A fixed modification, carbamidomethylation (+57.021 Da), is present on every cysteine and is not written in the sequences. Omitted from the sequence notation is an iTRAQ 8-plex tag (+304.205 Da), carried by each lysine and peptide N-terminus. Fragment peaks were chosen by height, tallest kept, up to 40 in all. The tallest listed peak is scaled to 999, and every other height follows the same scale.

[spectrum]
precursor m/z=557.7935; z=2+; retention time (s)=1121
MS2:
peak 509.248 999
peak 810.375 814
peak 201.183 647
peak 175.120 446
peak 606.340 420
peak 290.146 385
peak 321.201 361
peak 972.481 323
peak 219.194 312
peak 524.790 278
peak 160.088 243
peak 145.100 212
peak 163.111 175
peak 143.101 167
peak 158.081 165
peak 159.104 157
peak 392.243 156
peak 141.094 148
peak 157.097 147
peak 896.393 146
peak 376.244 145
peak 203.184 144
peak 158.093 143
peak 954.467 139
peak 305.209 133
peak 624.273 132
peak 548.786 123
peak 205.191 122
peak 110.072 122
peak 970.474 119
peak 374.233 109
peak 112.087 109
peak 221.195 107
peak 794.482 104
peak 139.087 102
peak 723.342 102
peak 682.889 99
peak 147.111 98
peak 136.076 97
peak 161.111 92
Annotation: 509.248 (y5), 175.120 (y1), 606.340 (b3), 392.243 (b1), 158.093 (y1-NH3), 624.273 (y6), 548.786 (prec-H2O^2+), 112.087 (immonium R-NH3), 723.342 (y7), 136.076 (immonium Y)
Peptide call: SVDYGGGR, 99%
Modified residues: only the fixed ones; Calculated monoisotopic mass: 1113.5721 Da; Mass error: +0.3 ppm; Bonds covered: 4 of 7; Observed mass: 1113.572 Da

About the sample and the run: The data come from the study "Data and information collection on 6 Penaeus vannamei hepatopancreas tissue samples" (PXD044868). The sample comes from Penaeus vannamei. Sample details: material: hepatopancreas; treatment: white spot syndrome virus infection; time: 12 h post infection. The peptides result from digestion with trypsin. Recorded on Q Exactive HF.